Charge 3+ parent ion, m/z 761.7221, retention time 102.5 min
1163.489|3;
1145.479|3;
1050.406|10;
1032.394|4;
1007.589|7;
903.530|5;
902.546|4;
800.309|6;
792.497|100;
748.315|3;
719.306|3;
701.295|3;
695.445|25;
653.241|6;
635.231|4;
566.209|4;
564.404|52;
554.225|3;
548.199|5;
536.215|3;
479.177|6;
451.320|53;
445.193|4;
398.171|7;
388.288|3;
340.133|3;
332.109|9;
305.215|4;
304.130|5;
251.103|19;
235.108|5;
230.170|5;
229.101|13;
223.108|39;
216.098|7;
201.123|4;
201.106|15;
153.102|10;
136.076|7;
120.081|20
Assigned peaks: y1 451.320, y2 564.404, y3 695.445, y4 792.497, y6 1007.589, b2 251.103, b3 398.171, b6 719.306, b9 1050.406, b10 1163.489, y5-NH3 903.530, b5-H2O 554.225, b6-H2O 701.295, b9-H2O 1032.394, b10-H2O 1145.479, a2 223.108, int PM-CO 201.106, int IS 201.123, int SQ 216.098, int PM 229.101, int FS 235.108, int TDD 332.109, int TDDI 445.193, int FTDD 479.177, imm. F 120.081, imm. Y 136.076, whole tag 305.215
Proposed sequence: SYFSSFTDDIISQPMLK[TMTpro]
Match confidence: confident
Modified residues: a TMTpro tag on K17
Mass error: -0.9 ppm
Intensity explained: 88%
Protein match: Mitochondrial import receptor subunit TOM70 (Tomm70, Q75Q39)
Protein's organism: Rattus norvegicus

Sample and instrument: Biological source: Rattus norvegicus. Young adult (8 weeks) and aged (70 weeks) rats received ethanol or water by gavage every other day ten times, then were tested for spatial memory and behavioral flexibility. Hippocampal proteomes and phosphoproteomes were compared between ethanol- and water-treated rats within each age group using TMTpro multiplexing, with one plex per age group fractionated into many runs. Sample conditions: material: hippocampus; time: young adult (8 weeks old at start); tmt mix: ethanol gavage and water gavage rats; fraction: 2. enzyme=trypsin. Which instrument? Q Exactive HF.